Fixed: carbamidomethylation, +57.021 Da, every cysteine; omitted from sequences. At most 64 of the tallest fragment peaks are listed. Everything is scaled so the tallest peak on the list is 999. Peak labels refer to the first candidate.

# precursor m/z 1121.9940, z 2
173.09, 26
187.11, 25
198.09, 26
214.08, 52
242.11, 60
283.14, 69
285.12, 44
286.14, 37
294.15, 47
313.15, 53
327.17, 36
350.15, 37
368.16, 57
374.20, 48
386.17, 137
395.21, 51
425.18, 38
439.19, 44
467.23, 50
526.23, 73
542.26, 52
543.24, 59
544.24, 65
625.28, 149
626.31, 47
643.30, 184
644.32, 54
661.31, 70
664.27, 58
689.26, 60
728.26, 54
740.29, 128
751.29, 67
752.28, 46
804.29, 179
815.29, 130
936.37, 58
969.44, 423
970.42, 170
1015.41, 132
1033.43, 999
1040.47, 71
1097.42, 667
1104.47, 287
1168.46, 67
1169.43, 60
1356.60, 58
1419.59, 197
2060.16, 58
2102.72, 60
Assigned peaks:
m/z 294.15: y2 +M[Oxidation]K
m/z 728.26: y6
m/z 815.29: y7 +S
m/z 1097.42: y10 +PGQ
m/z 1168.46: y11 +A
m/z 187.11: b2 +VS
m/z 661.31: b8
m/z 751.29: y7-CH4SO
m/z 936.37: y9-CH4SO
m/z 1033.43: y10-CH4SO
m/z 313.15: b4-H2O
m/z 542.26: b7-H2O
m/z 643.30: b8-H2O
m/z 283.14: int PGQ
Best hit: VSGSATGTVSDLAPGQSGM[Oxidation]DDM[Oxidation]K
ID confidence: strong, 90%
PTMs: oxidation on M19 and oxidation on M22; Theoretical neutral mass: 2241.9729 Da; Mass error: +0.2 ppm; Bonds covered: 7 of 22; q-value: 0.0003; Protein match: Pre-mRNA-splicing factor SYF1 (XAB2, Q9HCS7); Taxon: Homo sapiens; Order not fixed by the main ion series: V1-S2, G3-T8, V9-L12, P14-Q16, G18-D21, M22-K23

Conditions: Origin (species): Homo sapiens. Conditions of this sample: strain: Flp-In T-REx HEK293; material: cell lysate; genotype: stable expression of EGFP-CALCOCO1; treatment: bait: EGFP-CALCOCO1; extract: GFP immunoprecipitate. Protein cleavage by trypsin. Fragmentation was carried out by HCD, with Q Exactive as the instrument.